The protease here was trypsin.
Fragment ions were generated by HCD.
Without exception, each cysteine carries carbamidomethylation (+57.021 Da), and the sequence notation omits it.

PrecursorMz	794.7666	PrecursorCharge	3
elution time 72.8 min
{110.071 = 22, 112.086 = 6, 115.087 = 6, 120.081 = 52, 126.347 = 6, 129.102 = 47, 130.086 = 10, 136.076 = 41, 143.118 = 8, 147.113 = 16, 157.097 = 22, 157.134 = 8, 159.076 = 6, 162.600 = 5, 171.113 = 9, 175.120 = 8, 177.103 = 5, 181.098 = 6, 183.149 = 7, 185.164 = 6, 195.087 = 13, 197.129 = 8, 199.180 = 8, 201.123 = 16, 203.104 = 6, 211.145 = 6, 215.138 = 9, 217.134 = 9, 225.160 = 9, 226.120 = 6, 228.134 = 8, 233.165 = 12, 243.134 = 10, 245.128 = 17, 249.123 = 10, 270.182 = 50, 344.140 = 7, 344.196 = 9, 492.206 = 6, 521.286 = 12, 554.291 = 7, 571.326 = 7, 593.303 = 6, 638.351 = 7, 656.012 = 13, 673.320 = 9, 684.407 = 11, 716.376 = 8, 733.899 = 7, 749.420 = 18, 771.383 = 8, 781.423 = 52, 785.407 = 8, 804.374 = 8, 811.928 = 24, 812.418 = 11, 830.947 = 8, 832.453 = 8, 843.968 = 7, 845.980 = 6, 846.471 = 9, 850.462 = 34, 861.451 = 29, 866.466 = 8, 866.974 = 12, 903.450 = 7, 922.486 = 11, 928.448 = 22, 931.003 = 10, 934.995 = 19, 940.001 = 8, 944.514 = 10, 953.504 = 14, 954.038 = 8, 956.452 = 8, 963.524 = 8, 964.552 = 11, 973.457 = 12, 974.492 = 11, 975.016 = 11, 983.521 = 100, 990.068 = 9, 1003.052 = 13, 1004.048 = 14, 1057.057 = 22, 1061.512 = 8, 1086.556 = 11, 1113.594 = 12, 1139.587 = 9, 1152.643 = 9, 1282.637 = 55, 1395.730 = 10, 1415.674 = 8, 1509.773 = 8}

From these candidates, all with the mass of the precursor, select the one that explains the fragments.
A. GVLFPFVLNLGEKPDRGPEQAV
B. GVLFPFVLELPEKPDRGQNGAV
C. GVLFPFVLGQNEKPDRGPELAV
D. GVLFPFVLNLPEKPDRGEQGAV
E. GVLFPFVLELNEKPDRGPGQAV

GVLFPFVLNLPEKPDRGEQGAV, listed as D.

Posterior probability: 99%
Fragment matches:
R-NH3 immonium 112.086
F immonium 120.081
a2 129.102
b2 157.097
y2-H2O 171.113
y3-H2O 228.134
b3 270.182
int(PFV) 344.196
int(PFVLN) 571.326
y11^2 593.303
int(PFVLNL) 684.407
y7 716.376
y15^2 811.928
y16^2 861.451
y9 928.448
y17^2 934.995
y18-NH3^2 975.016
y18^2 983.521
y19^2 1057.057
y20^2 1113.594
y12 1282.637
y13 1395.730
y14 1509.773